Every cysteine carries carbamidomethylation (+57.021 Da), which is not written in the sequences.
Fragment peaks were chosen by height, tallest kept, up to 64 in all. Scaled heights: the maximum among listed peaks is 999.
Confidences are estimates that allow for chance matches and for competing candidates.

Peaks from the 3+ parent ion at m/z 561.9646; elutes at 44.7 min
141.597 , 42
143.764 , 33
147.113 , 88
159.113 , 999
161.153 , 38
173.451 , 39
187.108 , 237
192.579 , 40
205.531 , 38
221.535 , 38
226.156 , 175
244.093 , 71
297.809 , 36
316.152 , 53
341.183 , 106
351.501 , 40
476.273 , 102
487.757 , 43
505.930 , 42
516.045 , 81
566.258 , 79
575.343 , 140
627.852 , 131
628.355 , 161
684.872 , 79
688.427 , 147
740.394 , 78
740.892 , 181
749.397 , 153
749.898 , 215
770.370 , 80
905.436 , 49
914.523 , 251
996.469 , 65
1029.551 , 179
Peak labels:
m/z 147.113: y1
m/z 476.273: y4
m/z 575.343: y5
m/z 688.427: y6
m/z 914.523: y8
m/z 1029.551: y9
m/z 627.852: y11^2+
m/z 684.872: y12^2+
m/z 749.397: y13^2+
m/z 187.108: b2
m/z 316.152: b3
m/z 770.370: b7
m/z 996.469: b9
m/z 740.394: y13-H2O^2+
m/z 159.113: a2
m/z 226.156: int. PK
m/z 244.093: int. EN
m/z 341.183: int. PKD
m/z 628.355: y11^2+ isotope
m/z 749.898: y13^2+ isotope
Best candidate: SVENPKDPELVESIK - 0.99
Formula: C73H122N18O27
Calculated monoisotopic mass: 1682.8727 Da
Precursor mass error: -0.4 ppm
Explained intensity: 81%
Backbone bonds with an ion: 9 of 14
Taxon: Plasmodium berghei

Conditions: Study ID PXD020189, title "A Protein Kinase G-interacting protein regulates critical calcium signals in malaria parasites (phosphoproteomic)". Sample: Plasmodium berghei ANKA. Digestion protease: trypsin. Recorded on Orbitrap Fusion Lumos.